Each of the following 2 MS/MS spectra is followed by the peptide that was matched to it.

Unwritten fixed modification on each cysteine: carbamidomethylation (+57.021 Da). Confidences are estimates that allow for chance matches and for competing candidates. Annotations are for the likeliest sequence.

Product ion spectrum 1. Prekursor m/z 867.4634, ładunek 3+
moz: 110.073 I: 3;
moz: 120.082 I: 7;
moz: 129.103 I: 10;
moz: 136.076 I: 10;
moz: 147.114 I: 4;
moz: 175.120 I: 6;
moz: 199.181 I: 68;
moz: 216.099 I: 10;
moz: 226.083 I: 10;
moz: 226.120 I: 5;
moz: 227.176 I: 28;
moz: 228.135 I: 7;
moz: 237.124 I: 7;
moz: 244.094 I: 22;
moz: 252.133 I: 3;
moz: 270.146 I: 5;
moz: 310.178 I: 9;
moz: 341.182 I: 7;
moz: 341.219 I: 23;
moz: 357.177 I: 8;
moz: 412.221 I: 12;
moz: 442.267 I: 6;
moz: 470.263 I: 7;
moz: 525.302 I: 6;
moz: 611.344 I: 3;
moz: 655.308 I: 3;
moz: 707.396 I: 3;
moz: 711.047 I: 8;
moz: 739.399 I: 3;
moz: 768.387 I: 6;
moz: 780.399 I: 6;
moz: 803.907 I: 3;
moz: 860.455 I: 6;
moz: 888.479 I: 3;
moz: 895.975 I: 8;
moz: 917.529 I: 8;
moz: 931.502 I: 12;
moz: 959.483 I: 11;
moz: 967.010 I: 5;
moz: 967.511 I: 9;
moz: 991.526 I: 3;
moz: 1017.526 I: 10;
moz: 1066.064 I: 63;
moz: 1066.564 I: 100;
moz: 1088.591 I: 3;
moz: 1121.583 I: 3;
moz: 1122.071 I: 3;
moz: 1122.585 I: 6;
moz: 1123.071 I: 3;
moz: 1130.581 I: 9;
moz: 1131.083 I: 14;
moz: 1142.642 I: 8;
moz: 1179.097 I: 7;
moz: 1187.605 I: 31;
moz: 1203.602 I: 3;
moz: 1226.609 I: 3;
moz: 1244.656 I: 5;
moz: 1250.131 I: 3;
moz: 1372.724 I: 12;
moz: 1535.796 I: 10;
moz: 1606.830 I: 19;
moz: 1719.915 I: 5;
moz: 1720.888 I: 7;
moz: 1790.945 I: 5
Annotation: 1372.724 = y12; 1535.796 = y13 +Y; 768.387 = y13++; 1606.830 = y14 +A; 803.907 = y14++; 1719.915 = y15 +I; 860.455 = y15++; 1790.945 = y16 +A; 895.975 = y16++; 931.502 = y17++ +A; 967.010 = y18++ +A; 1017.526 = y19++ +T; 1066.064 = y20++ +P; 1130.581 = y21++ +E; 1187.605 = y22++ +N; 227.176 = b2 +II; 341.219 = b3 +N; 470.263 = b4 +E; 739.399 = b7 +PTA; 1121.583 = y21-H2O++; 1122.071 = y21-NH3++; 1179.097 = y22-NH3++; 1226.609 = b23-NH3++; 199.181 = a2; 525.302 = int PTAAAI; 136.076 = Imm-Y; 967.511 = y18++ M+1; 1066.564 = y20++ M+1; 1131.083 = y21++ M+1
Proposed peptide: IINEPTAAAIAYGLDKREGEKN(deam)IL
Estimated confidence: 0.90
Alternative assignments: none
Molecular formula: C115H190N30O38
Taxon: Homo sapiens

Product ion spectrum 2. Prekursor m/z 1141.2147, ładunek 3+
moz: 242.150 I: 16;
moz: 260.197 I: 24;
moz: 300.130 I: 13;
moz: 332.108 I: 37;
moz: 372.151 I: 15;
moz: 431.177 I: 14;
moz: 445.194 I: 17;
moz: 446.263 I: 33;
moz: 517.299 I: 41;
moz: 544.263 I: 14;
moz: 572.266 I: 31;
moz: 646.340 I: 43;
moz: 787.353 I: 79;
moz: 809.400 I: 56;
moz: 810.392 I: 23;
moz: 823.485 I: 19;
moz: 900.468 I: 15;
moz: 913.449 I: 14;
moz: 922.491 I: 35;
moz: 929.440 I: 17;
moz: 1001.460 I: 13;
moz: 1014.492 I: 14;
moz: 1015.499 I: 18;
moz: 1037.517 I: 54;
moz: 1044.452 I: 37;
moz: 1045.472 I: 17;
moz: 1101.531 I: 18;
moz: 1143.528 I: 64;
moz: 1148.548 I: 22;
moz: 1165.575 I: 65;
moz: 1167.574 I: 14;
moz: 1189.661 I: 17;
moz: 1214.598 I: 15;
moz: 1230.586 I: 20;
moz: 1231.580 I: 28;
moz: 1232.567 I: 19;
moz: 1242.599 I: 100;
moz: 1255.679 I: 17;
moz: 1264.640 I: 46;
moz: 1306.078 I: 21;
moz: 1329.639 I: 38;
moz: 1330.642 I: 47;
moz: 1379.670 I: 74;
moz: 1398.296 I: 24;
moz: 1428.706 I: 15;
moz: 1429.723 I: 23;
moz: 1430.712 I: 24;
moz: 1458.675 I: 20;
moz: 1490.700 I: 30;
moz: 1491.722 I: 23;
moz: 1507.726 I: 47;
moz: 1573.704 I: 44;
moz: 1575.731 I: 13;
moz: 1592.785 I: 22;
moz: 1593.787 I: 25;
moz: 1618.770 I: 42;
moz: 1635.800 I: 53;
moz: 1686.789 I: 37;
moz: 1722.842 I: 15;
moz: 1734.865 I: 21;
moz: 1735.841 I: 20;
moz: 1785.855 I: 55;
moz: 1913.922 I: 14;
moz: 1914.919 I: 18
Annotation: 260.197 = y2 +LK; 446.263 = y4 +GE; 517.299 = y5 +A; 646.340 = y6 +E; 809.400 = y7 +Y; 922.491 = y8 +L; 1037.517 = y9 +D; 1165.575 = y10 +Q; 1264.640 = y11 +V; 1379.670 = y12 +D; 1507.726 = y13 +Q; 1635.800 = y14 +Q; 1734.865 = y15 +V; 242.150 = b2 +LQ; 929.440 = b8; 1044.452 = b9 +D; 1143.528 = b10 +V; 572.266 = b10++; 1242.599 = b11 +V; 1329.639 = b12 +S; 1458.675 = b13 +E; 1573.704 = b14 +D; 787.353 = b14++; 1686.789 = b15 +L; 1785.855 = b16 +V; 1913.922 = b17 +Q; 1148.548 = y10-NH3; 1490.700 = y13-NH3; 1618.770 = y14-NH3; 1214.598 = a11; 332.108 = int SED; 372.151 = int QQD; 431.177 = int VSED; 445.194 = int SEDL; 1330.642 = b12 M+1; 1914.919 = b17 M+1
Proposed peptide: LQGTREEDDVVSEDLVQQDVQDLYEAGELK selected as M+1
Estimated confidence: 0.90
Alternative assignments: none
Molecular formula: C144H230N38O58
Taxon: Homo sapiens

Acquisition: The origin of the sample is Homo sapiens. Peptides were fragmented with HCD.